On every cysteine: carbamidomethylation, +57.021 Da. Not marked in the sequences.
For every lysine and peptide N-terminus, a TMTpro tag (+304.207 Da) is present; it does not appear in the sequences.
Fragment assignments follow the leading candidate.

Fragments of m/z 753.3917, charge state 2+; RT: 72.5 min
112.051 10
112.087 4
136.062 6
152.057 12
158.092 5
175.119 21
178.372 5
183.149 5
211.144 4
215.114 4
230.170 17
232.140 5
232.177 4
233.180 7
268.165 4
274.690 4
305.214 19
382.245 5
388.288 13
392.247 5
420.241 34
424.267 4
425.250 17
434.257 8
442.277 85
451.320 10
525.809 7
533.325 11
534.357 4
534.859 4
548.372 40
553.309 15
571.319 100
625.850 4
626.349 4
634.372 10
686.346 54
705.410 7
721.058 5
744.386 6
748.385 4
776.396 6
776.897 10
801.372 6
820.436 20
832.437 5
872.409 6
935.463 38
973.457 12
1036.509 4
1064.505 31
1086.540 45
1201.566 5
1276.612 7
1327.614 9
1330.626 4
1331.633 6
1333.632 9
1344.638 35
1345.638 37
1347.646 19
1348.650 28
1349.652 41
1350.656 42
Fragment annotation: immonium R-NH3 = 112.087; y1-NH3 = 158.092; y1 = 175.119; PL-CO internal = 183.149; PL internal = 211.144; y2-NH3 = 215.114; y2 = 232.140; PLG internal = 268.165; whole tag = 305.214; a1 = 392.247; b1 = 420.241; y4-H2O = 424.267; y4-NH3 = 425.250; y4 = 442.277; b2 = 533.325; y5-H2O = 553.309; y5 = 571.319; b3 = 634.372; y6 = 686.346; b4 = 705.410; precursor-H2O²⁺ = 744.386; y7 = 801.372; b5 = 820.436; y8 = 872.409; b6 = 935.463; y9 = 973.457; a7 = 1036.509; b7 = 1064.505; y10 = 1086.540
Proposed peptide: DITADDEPLGR - 99%
Modifications: only the fixed ones
Theoretical neutral mass: 1504.7694 Da
Precursor mass error: -0.4 ppm
Share of listed intensity explained: 57%
Bond coverage: 9 of 10
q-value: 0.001
Organism: Mus musculus
Neutral mass: 1504.769 Da
Order taken from the database: P8-L9

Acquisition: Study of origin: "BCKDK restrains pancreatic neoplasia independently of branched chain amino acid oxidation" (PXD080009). The sample analysed here came from Mus musculus. Sample details: material: pancreas tissue; extract: phosphopeptide enrichment (Fe-NTA). The proteins underwent trypsin digestion. The instrument in this experiment was Orbitrap Fusion Lumos; ions were fragmented by HCD.